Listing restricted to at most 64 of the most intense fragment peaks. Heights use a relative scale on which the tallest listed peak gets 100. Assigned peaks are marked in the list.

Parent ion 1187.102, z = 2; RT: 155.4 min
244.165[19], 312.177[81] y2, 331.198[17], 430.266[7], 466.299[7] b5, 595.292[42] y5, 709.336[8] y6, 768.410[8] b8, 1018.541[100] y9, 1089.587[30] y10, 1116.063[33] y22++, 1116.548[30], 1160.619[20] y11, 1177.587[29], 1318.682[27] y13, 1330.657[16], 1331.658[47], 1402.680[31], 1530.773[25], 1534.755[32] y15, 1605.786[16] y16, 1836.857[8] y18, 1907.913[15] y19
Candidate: AAPLLAC[Carbamidomethyl]AASESAAAPVLNPADHR
Certainty: very high, 99%
Modifications: carbamidomethylation on C7
Formula: C101H165N31O33S
Explained intensity: 66%
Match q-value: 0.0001
Protein's organism: Pseudomonas putida
Neutral mass: 2372.189 Da
Residues the ladder does not order: P3-L5, C7-A8, S10-E11, S12-A13, P16-L18, P20-D22, H23-R24

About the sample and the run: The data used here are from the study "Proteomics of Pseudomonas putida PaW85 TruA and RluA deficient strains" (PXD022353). The sample under study is from Pseudomonas putida KT2440. Recorded for this sample: strain: PaW85 (KT2440 isogenic); material: whole cells; genotype: truA deletion; medium: M9 glucose + casamino acids; time: mid-log phase. The peptides result from digestion with trypsin. Spectra were acquired on LTQ Orbitrap XL.